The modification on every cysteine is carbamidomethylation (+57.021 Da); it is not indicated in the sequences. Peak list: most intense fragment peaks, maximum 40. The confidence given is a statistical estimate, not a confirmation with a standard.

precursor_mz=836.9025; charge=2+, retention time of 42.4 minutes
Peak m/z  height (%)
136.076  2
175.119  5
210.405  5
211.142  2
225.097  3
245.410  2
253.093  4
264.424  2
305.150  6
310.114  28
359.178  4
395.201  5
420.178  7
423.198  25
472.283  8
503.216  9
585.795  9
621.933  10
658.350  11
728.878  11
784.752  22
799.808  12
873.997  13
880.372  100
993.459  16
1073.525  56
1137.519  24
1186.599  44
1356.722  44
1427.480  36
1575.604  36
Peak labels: y1 at 175.119, b2 at 253.093, b3 at 310.114, b4 at 423.198, b11 at 1137.519, y10-CH4SO at 1073.525, y11-CH4SO at 1186.599, a2 at 225.097, a4 at 395.201
Assignment: [Formyl]-SHGLINDSIGDM[Oxidation]LTR
Reliability: speculative
Lower-ranked matches: none close

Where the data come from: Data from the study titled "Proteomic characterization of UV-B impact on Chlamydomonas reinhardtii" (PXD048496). In terms of species, the sample is from Chlamydomonas reinhardtii. Digest: trypsin. Instrument: Q Exactive HF.